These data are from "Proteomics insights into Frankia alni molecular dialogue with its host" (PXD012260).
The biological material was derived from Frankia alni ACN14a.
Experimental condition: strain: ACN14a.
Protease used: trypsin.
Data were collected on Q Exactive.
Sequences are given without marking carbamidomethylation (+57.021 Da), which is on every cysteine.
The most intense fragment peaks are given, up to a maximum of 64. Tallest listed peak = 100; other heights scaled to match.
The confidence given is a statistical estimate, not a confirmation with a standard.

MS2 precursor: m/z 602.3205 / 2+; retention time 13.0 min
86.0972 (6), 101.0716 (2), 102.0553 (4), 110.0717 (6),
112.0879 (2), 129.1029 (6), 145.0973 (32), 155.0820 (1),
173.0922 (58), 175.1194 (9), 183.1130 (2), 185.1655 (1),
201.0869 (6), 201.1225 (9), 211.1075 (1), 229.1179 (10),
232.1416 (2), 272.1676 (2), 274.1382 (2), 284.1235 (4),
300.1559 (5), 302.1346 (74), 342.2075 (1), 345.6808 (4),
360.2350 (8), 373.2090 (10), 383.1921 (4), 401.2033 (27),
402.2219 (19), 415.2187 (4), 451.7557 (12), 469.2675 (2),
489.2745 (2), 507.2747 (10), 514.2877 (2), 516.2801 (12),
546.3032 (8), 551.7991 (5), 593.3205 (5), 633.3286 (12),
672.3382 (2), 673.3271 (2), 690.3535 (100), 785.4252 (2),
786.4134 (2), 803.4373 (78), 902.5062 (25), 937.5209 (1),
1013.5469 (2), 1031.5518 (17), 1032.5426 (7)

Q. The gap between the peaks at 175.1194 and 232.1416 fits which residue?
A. Gap of 57.0222 observed, consistent with residue mass 57.0215 for glycine (G).

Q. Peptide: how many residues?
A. Length: 12 residues.

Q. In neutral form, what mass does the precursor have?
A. 1202.626 Da, obtained as 2 × (m/z − 1.00728).

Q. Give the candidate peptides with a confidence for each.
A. TAEVLGSGEKGR
How sure: 99%

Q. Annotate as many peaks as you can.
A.
86.10 Imm-L/I
102.06 Imm-E
112.09 Imm-R-NH3
145.10 a2
155.08 b2-H2O
173.09 b2
175.12 y1
201.09 int. AE
201.12 int. EV-CO
211.11 int. EV-H2O
229.12 int. EV
232.14 y2
274.14 a3
284.12 b3-H2O
300.16 int. AEV
302.13 b3
345.68 y7++
360.24 y3
373.21 a4
383.19 b4-H2O
401.20 b4
402.22 y8++
451.76 y9++
489.27 y4
507.27 y10-H2O++
514.29 b5
516.28 y10++
546.30 y5
551.80 y11++
593.32 precursor-H2O++
633.33 y6
672.34 y7-H2O
673.33 y7-NH3
690.35 y7
785.43 y8-H2O
786.41 y8-NH3
803.44 y8
902.51 y9
1013.55 y10-H2O
1031.55 y10

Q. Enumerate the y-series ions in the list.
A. y1, y2, y3, y4, y5, y6, y7, y8, y9, y10 and y11.

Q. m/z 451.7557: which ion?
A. m/z 451.7557 corresponds to y9++, i.e. the last 9 residues (VLGSGEKGR), charge 2+.

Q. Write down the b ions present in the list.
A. b2, b3, b4 and b5.

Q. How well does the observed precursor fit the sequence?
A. The mass error is +0.8 ppm, as the calculated m/z is 602.3200.